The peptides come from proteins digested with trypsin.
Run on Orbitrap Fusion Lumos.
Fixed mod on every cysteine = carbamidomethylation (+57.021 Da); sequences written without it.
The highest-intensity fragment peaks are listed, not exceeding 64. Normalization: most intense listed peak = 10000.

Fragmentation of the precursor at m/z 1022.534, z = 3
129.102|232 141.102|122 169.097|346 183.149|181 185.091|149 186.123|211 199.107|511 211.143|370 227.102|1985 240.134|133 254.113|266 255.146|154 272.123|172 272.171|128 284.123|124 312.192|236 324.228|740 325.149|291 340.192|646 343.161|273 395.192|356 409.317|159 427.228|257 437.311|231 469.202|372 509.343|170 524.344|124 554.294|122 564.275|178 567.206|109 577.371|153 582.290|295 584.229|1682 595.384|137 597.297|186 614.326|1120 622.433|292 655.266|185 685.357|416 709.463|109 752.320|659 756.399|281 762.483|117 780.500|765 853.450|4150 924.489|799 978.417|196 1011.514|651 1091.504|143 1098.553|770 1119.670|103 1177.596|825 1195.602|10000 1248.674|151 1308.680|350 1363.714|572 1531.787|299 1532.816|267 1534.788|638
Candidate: GKPLLLSAPGGQEDPAPEIPSSAPAAPSSAPR
P(correct): 0.99
Alternatives: none
Chemical formula: C134H217N37O45; Theoretical neutral mass: 3064.5829 Da; Bond coverage: 18 of 31; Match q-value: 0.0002; Neutral mass: 3064.580 Da
Labelled peaks:
b(2)-NH3 169.10
internal PL-CO 183.15
internal PS 185.09
b(2) 186.12
internal PE-CO 199.11
internal PL 211.14
internal PE 227.10
internal APA 240.13
internal PSS-H2O 254.11
y(2)-NH3 255.15
internal PSS 272.12
y(2) 272.17
internal DPA 284.12
internal PLL 324.23
internal PSSA 343.16
internal PAPE 395.19
y(9)(2+) 427.23
internal PLLL 437.31
internal PGGQE 469.20
b(5) 509.34
internal PLLLS 524.34
internal PGGQED 584.23
internal PLLLSA 595.38
y(6)-NH3 597.30
y(6) 614.33
b(6) 622.43
y(7) 685.36
b(7) 709.46
y(8) 756.40
b(8)-H2O 762.48
b(8) 780.50
y(9) 853.45
y(10) 924.49
y(11) 1011.51
y(12) 1098.55
y(13)-H2O 1177.60
y(13) 1195.60
b(13) 1248.67
y(14) 1308.68
b(14) 1363.71
b(16) 1531.79
y(16) 1534.79